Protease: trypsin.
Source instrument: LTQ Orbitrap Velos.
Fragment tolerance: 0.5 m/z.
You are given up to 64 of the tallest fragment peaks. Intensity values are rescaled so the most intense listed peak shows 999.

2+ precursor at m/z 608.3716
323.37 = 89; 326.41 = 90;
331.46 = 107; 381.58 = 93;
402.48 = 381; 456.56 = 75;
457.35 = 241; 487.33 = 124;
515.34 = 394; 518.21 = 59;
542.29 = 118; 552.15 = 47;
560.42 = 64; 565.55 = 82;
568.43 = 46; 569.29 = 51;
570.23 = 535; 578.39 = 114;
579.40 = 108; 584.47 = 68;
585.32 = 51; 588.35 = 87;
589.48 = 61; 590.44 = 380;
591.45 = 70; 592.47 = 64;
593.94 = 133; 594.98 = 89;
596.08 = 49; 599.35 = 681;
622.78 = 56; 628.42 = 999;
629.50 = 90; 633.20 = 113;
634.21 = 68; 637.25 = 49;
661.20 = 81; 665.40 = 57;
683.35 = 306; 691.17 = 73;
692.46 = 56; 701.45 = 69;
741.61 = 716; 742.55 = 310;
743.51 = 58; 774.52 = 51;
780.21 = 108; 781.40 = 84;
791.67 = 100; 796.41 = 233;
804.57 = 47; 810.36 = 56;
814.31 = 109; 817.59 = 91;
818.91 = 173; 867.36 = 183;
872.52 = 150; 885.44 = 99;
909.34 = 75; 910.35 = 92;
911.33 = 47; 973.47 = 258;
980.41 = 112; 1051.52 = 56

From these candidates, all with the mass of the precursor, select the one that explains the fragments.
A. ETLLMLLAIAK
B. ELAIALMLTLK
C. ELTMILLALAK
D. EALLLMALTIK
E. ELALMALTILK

ELTMILLALAK, candidate C.

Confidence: secure, 99%
Labelled peaks: 628.42 -> y6 | 741.61 -> y7 | 599.35 -> precursor-H2O^2+ | 570.23 -> b5-H2O | 515.34 -> y5 | 402.48 -> y4 | 742.55 -> y7 iso1 | 683.35 -> b6-H2O | 973.47 -> y9 | 457.35 -> b4-H2O | 796.41 -> b7-H2O | 867.36 -> b8-H2O | 872.52 -> y8 | 487.33 -> y9^2+ | 814.31 -> b7 | 331.46 -> y3 | 885.44 -> b8 | 629.50 -> y6 iso1 | 588.35 -> b5 | 701.45 -> b6 | 1051.52 -> b10-H2O